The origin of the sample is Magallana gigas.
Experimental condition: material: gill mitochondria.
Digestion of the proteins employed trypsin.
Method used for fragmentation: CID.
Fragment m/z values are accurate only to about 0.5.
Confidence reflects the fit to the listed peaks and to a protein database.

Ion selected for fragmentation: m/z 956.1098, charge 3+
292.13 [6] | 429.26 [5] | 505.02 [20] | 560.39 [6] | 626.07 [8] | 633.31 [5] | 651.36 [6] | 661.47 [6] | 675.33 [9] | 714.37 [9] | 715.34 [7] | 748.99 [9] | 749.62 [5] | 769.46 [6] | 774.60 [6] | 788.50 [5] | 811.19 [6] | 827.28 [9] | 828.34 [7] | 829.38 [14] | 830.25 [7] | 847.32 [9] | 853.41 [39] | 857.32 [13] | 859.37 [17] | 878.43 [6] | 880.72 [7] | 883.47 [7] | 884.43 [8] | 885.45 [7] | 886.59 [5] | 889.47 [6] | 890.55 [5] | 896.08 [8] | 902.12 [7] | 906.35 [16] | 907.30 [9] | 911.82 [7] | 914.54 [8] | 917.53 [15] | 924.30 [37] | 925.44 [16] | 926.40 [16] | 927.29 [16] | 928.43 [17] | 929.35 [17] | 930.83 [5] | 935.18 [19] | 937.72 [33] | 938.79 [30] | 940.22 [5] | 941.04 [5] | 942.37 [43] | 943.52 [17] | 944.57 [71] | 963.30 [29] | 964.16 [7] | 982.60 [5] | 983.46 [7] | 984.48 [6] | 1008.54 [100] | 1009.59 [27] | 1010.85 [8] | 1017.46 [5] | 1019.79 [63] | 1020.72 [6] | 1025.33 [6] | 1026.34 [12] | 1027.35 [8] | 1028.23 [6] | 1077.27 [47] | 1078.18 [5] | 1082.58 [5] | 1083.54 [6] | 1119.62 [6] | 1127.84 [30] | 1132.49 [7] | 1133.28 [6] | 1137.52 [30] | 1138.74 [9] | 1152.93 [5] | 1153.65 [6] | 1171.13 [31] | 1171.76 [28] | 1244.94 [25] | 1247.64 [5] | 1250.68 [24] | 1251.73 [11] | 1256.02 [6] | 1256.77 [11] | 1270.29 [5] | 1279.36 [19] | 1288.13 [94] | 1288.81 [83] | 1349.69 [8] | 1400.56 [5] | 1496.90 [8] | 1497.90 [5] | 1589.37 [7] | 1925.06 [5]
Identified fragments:
mz,ion
661.47,y5
774.60,y6
1008.54,y8
505.02,y8^2+
1137.52,y9
1250.68,y10
626.07,y10^2+
1349.69,y11
675.33,y11^2+
1496.90,y12
748.99,y12^2+
857.32,y14^2+
1925.06,y16
963.30,y16^2+
1019.79,y17^2+
1077.27,y18^2+
1127.84,y19^2+
1171.13,y20^2+
1244.94,y21^2+
1288.13,y22^2+
859.37,y22^3+
292.13,b2
714.37,b6
829.38,b7
942.37,b8
1119.62,y9-H2O
924.30,b8-H2O
1010.85,y17-H2O^2+ or y17-NH3^2+
830.25,b7 isotope
925.44,b8-H2O isotope
943.52,b8 isotope
1009.59,y8 isotope
1251.73,y10 isotope
1497.90,y12 isotope
Candidate: YQSM[Oxidation]STDIPDTDFVLEPHIEEIDR [confident, 99%]
Modifications: oxidation on M4
Monoisotopic mass: 2865.3015 Da
Mass error: +2.1 ppm
Explained intensity: 51%
Bond coverage: 15 of 23
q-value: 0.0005
Observed mass: 2865.308 Da
Residues the ladder does not order: Y1-Q2, P9-D10, T11-D12, P17-H18, E20-R24